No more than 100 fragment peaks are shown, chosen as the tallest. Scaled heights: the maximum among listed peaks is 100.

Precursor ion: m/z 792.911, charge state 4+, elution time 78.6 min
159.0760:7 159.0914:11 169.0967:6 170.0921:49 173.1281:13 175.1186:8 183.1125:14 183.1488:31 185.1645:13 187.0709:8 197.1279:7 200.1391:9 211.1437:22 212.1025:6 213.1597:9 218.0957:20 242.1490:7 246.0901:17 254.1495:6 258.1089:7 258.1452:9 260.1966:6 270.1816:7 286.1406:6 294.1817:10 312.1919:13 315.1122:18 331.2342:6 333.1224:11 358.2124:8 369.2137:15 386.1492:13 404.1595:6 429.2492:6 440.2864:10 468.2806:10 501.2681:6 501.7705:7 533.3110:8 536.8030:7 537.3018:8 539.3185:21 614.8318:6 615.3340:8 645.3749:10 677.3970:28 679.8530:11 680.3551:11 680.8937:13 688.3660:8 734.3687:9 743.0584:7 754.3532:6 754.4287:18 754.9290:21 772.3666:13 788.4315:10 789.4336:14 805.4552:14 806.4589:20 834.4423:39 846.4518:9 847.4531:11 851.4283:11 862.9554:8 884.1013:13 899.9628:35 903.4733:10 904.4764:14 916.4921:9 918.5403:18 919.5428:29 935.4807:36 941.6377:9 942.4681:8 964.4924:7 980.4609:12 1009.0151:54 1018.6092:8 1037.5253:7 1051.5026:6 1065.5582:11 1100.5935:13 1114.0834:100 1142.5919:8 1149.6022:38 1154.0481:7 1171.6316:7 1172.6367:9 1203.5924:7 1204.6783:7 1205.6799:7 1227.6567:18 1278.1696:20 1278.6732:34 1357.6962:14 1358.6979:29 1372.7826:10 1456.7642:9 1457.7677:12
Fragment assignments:
  175.1186 y1
  218.0957 a2
  242.1490 int ALG
  246.0901 b2
  258.1452 int TGV
  294.1817 int PLT-H2O
  312.1919 int PLT
  315.1122 b3-H2O
  333.1224 b3
  358.2124 int PIF
  369.2137 int SAPL
  386.1492 b4-H2O
  404.1595 b4
  429.2492 int APIF
  468.2806 int PLTGV
  539.3185 int PLTGVA
  645.3749 y11 2+
  680.8937 y12 2+
  743.0584 y19 3+
  754.3532 b8-H2O
  754.4287 y13 2+
  754.9290 y13 2+ isotope
  772.3666 b8
  834.4423 y14 2+
  899.9628 y15 2+
  935.4807 y16 2+
  942.4681 b10
  1009.0151 y17 2+
  1065.5582 y18 2+
  1114.0834 y19 2+
  1149.6022 y20 2+
  1227.6567 y22 2+
  1278.1696 y23 2+
  1278.6732 y23 2+ isotope
Best candidate: (+57.02)-GMSAPLTGVAPIFAMC(+57.02)FAGYALGKRLQQR, moderate
Precursor neutral mass: 3167.615 Da

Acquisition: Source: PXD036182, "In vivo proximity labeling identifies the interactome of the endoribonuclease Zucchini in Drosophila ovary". The sample derives from Drosophila melanogaster. Sample conditions: material: ovary; genotype: transgenic Zucchini-TurboID; treatment: bait: Zucchini-TurboID; extract: streptavidin-enriched biotinylated peptides. Proteins were proteolysed with trypsin. For these measurements the instrument was Orbitrap Eclipse and fragmentation was done by HCD.